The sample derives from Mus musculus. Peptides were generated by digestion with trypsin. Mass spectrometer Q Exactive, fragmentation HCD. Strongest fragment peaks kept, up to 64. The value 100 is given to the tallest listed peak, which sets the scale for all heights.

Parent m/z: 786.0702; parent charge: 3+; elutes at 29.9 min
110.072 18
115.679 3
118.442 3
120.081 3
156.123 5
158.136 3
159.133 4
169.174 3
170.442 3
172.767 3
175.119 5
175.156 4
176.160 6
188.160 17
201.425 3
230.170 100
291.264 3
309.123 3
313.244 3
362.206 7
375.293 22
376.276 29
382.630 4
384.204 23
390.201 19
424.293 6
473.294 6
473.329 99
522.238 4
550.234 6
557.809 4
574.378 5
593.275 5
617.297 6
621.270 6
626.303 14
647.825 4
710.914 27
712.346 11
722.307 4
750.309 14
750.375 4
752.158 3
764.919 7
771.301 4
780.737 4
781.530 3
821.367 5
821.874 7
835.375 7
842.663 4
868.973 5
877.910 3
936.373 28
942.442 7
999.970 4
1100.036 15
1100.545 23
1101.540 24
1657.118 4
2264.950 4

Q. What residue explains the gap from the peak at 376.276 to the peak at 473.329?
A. The spacing comes out at 97.053. That corresponds to proline (P), residue mass 97.053.

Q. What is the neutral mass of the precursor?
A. 2355.189 Da, where the mass equals 3 times (m/z − 1.00728).

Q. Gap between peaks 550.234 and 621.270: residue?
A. Spacing 71.036 -> alanine (A), residue mass 71.037.

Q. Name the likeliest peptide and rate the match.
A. [+229.1629]-C[+57.0215]C[+57.0215]AEADK[+229.1629]ESC[+57.0215]LTPK[+229.1629]
Conf.: 0.99

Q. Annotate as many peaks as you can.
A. 376.276 = y1, 473.329 = y2, 574.378 = y3, 710.914 = y8^2, 390.201 = b1, 550.234 = b2, 621.270 = b3, 750.309 = b4, 936.373 = b6, 835.375 = b10^2, 942.442 = b12^2, 362.206 = a1, 522.238 = a2, 593.275 = a3, 230.170 = cleaved tag

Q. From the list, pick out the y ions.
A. y1, y2, y3 and y8.